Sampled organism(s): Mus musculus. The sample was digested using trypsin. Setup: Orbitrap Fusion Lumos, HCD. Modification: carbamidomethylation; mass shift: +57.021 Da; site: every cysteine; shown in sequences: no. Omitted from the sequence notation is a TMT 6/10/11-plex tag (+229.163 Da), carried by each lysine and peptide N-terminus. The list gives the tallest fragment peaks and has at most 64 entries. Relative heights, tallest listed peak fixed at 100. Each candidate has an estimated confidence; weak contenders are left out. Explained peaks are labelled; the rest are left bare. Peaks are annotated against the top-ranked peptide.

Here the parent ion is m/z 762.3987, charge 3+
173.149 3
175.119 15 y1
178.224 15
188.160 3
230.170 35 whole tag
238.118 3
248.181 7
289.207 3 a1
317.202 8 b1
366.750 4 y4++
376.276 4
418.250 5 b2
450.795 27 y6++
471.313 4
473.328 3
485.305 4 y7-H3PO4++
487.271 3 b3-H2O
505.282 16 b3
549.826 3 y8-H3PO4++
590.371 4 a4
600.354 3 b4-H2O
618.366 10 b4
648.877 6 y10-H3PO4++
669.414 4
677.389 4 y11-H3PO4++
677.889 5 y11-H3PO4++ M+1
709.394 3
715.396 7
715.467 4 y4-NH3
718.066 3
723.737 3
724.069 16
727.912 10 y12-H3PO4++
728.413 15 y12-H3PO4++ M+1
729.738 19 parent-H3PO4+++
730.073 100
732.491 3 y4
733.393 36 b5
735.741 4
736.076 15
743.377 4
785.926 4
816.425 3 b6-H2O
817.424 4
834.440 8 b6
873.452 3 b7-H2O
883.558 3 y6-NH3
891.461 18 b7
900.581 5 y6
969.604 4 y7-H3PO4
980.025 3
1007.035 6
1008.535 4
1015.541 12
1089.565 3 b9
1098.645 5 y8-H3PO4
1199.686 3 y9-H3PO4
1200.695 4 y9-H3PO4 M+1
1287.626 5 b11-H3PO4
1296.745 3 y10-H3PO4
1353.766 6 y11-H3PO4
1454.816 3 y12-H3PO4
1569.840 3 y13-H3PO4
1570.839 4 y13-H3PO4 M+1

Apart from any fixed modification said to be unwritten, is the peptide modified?
Yes, it carries phosphorylation on S11.

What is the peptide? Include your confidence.
STSIDTGPTES(ph)PASLKR - confident

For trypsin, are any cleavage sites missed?
missed=1; after K16.